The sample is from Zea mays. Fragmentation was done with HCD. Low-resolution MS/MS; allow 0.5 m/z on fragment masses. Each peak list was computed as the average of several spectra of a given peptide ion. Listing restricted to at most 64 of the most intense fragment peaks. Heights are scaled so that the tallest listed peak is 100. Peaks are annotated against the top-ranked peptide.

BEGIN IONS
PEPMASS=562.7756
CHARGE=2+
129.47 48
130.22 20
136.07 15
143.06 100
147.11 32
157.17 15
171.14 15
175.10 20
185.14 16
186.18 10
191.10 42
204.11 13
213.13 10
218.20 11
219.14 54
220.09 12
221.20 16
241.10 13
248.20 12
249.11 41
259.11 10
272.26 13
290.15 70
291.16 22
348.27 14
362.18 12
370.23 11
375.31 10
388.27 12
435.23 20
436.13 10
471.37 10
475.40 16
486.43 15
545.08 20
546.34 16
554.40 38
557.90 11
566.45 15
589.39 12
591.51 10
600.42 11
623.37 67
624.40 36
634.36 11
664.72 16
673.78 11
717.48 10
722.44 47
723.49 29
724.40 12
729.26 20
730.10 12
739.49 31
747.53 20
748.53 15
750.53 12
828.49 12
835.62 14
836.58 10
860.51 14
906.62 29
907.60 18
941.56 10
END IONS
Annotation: 147.11 = y1, 191.10 = a2, 204.11 = y2, 219.14 = b2, 290.15 = b3, 291.16 = y3, 348.27 = y4, 375.31 = a4, 435.23 = y5, 623.37 = y7, 624.40 = y7 isotope, 722.44 = y8, 723.49 = y8 isotope, 835.62 = y9, 906.62 = y10, 907.60 = y10 isotope
Peptide: SMALVGMSGSGK (confidence 99%)
Modified residues: none
Formula: C45H81N13O16S2
Intensity explained: 38%
Cleavages seen: 9 of 11
Order not shown by the fragments: S1-M2, G6-M7